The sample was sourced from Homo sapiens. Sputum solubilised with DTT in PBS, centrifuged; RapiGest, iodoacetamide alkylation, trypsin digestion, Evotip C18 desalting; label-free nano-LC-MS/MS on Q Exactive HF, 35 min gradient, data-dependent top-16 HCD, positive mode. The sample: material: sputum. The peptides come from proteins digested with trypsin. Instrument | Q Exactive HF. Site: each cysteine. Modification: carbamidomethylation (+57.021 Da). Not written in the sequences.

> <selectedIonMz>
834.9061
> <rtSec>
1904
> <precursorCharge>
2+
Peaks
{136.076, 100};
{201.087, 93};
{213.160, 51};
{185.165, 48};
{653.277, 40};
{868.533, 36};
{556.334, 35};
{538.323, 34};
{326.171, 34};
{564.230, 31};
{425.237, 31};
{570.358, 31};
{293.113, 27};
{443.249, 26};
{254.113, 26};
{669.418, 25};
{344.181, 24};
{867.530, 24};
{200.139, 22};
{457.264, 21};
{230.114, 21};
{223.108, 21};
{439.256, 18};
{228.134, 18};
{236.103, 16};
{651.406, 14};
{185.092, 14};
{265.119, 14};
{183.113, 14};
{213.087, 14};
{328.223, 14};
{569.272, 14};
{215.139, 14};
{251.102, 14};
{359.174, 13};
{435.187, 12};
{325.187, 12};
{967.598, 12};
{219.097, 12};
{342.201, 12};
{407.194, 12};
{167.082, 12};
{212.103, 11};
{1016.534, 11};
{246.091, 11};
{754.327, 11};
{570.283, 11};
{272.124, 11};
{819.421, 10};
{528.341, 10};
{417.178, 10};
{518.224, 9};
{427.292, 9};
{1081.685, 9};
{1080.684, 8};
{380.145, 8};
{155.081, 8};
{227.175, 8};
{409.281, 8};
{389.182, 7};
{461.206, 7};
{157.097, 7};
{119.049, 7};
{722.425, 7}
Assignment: VIETLLMDTPSSYEA (almost certain, 99%)
Modified residues: none | Molecular formula: C73H117N15O27S | Calculated monoisotopic mass: 1667.7964 Da | Error: +0.7 ppm | Bonds covered: 8 of 14 | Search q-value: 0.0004 | Source protein: Uteroglobin (SCGB1A1, P11684) | Position in protein: 30-44 | Species: Homo sapiens | Specificity: one end was not made by the enzyme | Residues the ladder does not order: V1-I2, M7-D8, P10-Y13, E14-A15
Ion assignments: 136.076 imm(Y), 201.087 y(2)-18, 213.160 b(2), 185.165 a(2), 653.277 y(6), 556.334 b(5), 538.323 b(5)-18, 326.171 int. IET-18, 564.230 int. PSSYE, 425.237 b(4)-18, 293.113 int. YE, 443.249 b(4), 254.113 int. PSS-18, 669.418 b(6), 344.181 int. IET, 457.264 int. IETL, 223.108 int. SY-28, 651.406 b(6)-18, 185.092 int. PS, 265.119 int. YE-28, 328.223 int. TLL, 215.139 int. TL, 251.102 int. SY, 435.187 int. PSSY, 219.097 y(2), 342.201 b(3), 167.082 int. PS-18, 1016.534 b(9), 754.327 y(7), 272.124 int. PSS, 528.341 a(5), 380.145 int. SYE, 227.175 int. LL, 461.206 int. LMDT, 157.097 int. PS-28